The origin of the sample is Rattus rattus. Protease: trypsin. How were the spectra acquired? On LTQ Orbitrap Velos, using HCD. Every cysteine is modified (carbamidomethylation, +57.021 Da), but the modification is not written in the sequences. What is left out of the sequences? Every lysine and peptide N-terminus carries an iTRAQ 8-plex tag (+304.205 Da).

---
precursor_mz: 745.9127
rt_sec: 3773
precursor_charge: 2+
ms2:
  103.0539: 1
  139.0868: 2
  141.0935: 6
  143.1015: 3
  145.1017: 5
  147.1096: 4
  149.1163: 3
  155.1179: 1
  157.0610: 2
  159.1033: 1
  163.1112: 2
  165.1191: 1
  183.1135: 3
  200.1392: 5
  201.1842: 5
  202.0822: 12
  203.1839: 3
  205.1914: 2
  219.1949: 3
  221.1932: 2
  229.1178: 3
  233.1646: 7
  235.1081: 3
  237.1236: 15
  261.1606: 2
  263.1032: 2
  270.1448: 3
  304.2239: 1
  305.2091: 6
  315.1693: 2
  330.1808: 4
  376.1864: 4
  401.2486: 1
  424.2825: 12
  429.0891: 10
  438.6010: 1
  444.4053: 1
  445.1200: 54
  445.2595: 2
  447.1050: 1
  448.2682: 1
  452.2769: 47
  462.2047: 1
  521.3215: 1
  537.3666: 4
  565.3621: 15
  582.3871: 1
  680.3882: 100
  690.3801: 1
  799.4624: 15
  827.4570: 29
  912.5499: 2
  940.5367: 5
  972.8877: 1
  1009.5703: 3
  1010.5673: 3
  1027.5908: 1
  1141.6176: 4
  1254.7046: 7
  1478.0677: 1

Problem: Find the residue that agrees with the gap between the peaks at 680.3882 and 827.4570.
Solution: The residue mass of phenylalanine (F) is 147.0684, which matches the gap of 147.0688.

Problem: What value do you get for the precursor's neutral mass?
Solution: Computed: 1489.811 Da. Method: (m/z − 1.00728) × 2.

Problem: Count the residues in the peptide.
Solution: 10 residues long.

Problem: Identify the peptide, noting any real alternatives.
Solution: FLDFISNIFA (prob. 99%)

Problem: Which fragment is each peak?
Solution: 202.0822 SN internal, 229.1178 LD internal, 233.1646 FI-CO internal, 235.1081 DF-CO internal, 237.1236 y2, 261.1606 FI internal, 263.1032 DF internal, 305.2091 whole tag, 315.1693 ISN internal, 376.1864 LDF internal, 424.2825 a1, 452.2769 b1, 537.3666 a2, 565.3621 b2, 680.3882 b3, 799.4624 a4, 827.4570 b4, 912.5499 a5, 940.5367 b5, 1009.5703 b6-H2O, 1010.5673 b6-H2O isotope, 1027.5908 b6, 1141.6176 b7, 1254.7046 b8